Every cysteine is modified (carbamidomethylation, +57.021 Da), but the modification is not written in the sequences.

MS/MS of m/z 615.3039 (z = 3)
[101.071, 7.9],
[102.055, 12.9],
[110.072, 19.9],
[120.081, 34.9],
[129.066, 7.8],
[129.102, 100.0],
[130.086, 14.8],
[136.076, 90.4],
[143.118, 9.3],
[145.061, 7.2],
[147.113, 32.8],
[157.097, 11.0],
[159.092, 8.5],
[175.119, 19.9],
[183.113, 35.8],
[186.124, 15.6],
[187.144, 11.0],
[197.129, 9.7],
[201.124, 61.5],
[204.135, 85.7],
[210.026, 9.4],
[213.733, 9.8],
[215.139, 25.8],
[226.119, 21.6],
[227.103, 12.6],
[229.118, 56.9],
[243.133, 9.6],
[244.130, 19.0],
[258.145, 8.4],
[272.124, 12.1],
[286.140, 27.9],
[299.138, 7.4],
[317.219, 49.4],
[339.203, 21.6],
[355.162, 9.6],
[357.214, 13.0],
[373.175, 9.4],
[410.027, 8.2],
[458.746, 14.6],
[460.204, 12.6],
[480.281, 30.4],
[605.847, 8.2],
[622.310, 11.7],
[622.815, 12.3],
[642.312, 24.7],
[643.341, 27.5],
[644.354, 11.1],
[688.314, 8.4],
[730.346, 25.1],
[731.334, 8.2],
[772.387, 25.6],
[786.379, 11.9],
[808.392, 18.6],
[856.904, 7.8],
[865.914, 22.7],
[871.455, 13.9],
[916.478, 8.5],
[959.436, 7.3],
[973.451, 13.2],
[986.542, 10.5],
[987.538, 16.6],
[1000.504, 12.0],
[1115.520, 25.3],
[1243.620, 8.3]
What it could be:
1. IDGVTDKDETE(me)FYLGK [85%]
Mods: methylation on E11
Chemical formula: C82H126N18O30
Precursor error: +0.6 ppm
Explained intensity: 65%
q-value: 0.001
Protein match: Large ribosomal subunit protein eL33 (DPMN_140198, A0A9D4G7Q7)
Location: 43-58
Neutral mass: 1842.890 Da
Order taken from the database: T5-D6, T10-F12
Peak assignments: 147.113 is y_1, 204.135 is y_2, 317.219 is y_3, 480.281 is y_4, 871.455 is y_7, 1000.504 is y_8, 1115.520 is y_9, 1243.620 is y_10, 622.310 is y_10(2+), 730.346 is y_12(2+), 808.392 is y_14(2+), 865.914 is y_15(2+), 229.118 is b_2, 286.140 is b_3, 973.451 is b_9, 129.102 is y_1-18, 130.086 is y_1-17, 186.124 is y_2-18, 856.904 is y_15-18(2+), 201.124 is a_2, 258.145 is a_3, 157.097 is GV internal, 244.130 is DK internal, 272.124 is DGV internal, 355.162 is KDE-18 internal, 373.175 is KDE internal, 460.204 is TDKD internal, 102.055 is immonium E, 120.081 is immonium F, 136.076 is immonium Y, 622.815 is y_10(2+) isotope

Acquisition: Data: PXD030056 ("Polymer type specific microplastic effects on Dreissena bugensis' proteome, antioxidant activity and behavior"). The sample was taken from Dreissena rostriformis bugensis. Sample conditions: material: digestive gland. Protease used: trypsin. MS instrument: Q Exactive HF-X.